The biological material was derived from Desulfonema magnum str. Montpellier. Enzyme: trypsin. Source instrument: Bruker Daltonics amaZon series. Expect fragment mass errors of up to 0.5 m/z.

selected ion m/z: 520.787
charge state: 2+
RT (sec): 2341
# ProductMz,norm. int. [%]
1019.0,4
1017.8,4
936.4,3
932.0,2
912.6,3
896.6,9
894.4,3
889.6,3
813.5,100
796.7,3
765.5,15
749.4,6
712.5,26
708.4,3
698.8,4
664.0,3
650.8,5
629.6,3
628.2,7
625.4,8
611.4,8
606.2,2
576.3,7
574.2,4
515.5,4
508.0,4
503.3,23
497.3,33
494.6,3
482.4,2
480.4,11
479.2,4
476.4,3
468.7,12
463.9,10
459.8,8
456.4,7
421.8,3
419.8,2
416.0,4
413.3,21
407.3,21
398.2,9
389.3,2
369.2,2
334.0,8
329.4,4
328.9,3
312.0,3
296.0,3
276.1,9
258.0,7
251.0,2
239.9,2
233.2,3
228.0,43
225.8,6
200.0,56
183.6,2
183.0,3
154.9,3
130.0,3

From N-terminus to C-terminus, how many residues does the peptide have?
9 residues in total.

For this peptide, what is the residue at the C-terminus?
Lysine, written K.

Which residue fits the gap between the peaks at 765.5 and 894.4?
Gap 128.9: glutamate (E), residue mass 129.0.

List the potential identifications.
#1 NITSVLHEK, probability 0.99

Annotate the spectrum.
813.5	y(7)
200.0	a(2)
497.3	b(5)-H2O
712.5	y(6)
407.3	y(7)^2+
413.3	y(3)
765.5	b(7)
463.9	y(8)^2+
276.1	y(2)
398.2	b(4)-H2O
625.4	y(5)
611.4	b(6)-NH3
515.5	b(5)
894.4	b(8)

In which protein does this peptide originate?
FAD dependent oxidoreductase (dnm_029080, A0A975BKN5), residues 146 to 154.

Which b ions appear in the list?
b5, b7 and b8.

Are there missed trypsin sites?
The peptide contains none.

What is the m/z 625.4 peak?
m/z: 625.4 | Ion: y(5) | Description: the last 5 residues (VLHEK), charge 1+